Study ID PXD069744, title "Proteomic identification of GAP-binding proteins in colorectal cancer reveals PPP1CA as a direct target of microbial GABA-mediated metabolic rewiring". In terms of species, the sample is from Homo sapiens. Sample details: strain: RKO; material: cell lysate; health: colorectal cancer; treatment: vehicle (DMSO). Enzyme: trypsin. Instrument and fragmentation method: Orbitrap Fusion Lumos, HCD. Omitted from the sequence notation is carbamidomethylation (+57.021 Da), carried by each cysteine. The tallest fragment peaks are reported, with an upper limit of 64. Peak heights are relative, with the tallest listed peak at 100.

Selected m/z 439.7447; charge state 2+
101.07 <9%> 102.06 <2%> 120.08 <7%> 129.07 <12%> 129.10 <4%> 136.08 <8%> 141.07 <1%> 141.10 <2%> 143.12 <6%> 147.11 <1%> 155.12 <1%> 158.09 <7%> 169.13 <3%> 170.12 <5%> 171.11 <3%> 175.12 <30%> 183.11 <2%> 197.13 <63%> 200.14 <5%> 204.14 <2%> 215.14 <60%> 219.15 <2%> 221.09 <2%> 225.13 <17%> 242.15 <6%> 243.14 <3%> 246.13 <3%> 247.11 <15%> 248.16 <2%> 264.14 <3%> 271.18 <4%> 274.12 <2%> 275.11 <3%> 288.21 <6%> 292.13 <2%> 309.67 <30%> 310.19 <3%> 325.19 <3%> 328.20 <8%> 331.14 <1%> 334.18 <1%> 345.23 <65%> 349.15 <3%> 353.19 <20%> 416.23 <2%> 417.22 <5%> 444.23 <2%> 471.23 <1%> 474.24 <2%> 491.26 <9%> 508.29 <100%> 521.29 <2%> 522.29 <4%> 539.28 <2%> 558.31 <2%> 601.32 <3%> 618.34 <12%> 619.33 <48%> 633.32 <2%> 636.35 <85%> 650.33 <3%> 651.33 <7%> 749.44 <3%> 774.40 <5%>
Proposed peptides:
#1 EIQYGIR, firm
Modifications: none
Formula: C39H63N11O12
Calculated mass: 877.4658 Da
Matched intensity: 69%
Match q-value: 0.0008
Protein match: Branched-chain-amino-acid aminotransferase, mitochondrial (BCAT2, O15382)
Observed mass: 877.475 Da
Residues the ladder does not order: none
Ion assignments: 175.12 [y1+], 288.21 [y2+], 345.23 [y3+], 508.29 [y4+], 636.35 [y5+], 749.44 [y6+], 243.14 [b2+], 158.09 [y1-NH3+], 271.18 [y2-NH3+], 328.20 [y3-NH3+], 491.26 [y4-NH3+], 619.33 [y5-NH3+], 225.13 [b2-H2O+], 353.19 [b3-H2O+], 102.06 [a1+], 215.14 [a2+], 143.12 [internal GI-CO], 171.11 [internal GI], 221.09 [internal YG], 242.15 [internal IQ], 264.14 [internal QY-CO], 292.13 [internal QY], 334.18 [internal YGI], 349.15 [internal QYG], 101.07 [imm. Q], 136.08 [imm. Y]